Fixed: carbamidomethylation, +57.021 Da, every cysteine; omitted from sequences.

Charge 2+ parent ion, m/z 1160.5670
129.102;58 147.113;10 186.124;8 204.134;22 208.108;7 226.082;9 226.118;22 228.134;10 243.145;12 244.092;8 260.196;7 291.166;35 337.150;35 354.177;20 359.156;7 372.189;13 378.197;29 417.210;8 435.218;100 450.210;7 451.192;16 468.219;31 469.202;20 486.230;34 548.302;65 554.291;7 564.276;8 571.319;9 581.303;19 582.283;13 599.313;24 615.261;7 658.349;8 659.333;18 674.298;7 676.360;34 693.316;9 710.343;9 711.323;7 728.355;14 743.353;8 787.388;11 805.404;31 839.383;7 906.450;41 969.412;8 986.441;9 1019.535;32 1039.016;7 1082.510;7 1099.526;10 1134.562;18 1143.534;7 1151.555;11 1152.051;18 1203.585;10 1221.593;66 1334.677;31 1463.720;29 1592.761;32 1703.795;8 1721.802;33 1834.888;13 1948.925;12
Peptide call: ENKNLQ[Deamidated]EEISDLTEQLGSSGK (confident, 99%)
Modifications: deamidation on Q6 | Chemical formula: C95H158N26O41 | Precursor mass error: +5.0 ppm | From protein: Myosin-7 (MYH7, P12883) | Residues: 1501-1521 | Neutral mass: 2319.119 Da
Interpreted peaks: y1 (147.11); y2 (204.13); y3 (291.17); y4 (378.20); y5 (435.22); y6 (548.30); y7 (676.36); y8 (805.40); y9 (906.45); y10 (1019.54); y11 (1134.56); y12 (1221.59); y13 (1334.68); y14 (1463.72); y15 (1592.76); y16 (1721.80); y17 (1834.89); y18 (1948.93); y19²⁺ (1039.02); b2 (244.09); b3 (372.19); b4 (486.23); b5 (599.31); b6 (728.36); b8 (986.44); b9 (1099.53); y1-H2O (129.10); y2-H2O (186.12); y5-H2O (417.21); y7-H2O (658.35); y7-NH3 (659.33); y8-H2O (787.39); y12-H2O (1203.59); y16-H2O (1703.80); b2-H2O (226.08); b3-H2O (354.18); b4-H2O (468.22); b4-NH3 (469.20); b5-H2O (581.30); b5-NH3 (582.28); b6-H2O (710.34); b6-NH3 (711.32); b7-H2O (839.38); b8-NH3 (969.41); a5 (571.32); p-H2O²⁺ (1151.56); p-NH3²⁺ (1152.05); int NL (228.13); int NK (243.15); int TEQ (359.16)

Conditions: Sample: Homo sapiens. Conditions of this sample: clinical group: histologically normal; time: fetal; material: heart; extract: basic reversed-phase peptide fractionation; method: basic reversed-phase fractionation, LTQ Orbitrap Elite; fraction: 23. Proteins were digested with trypsin. Fragmented by HCD.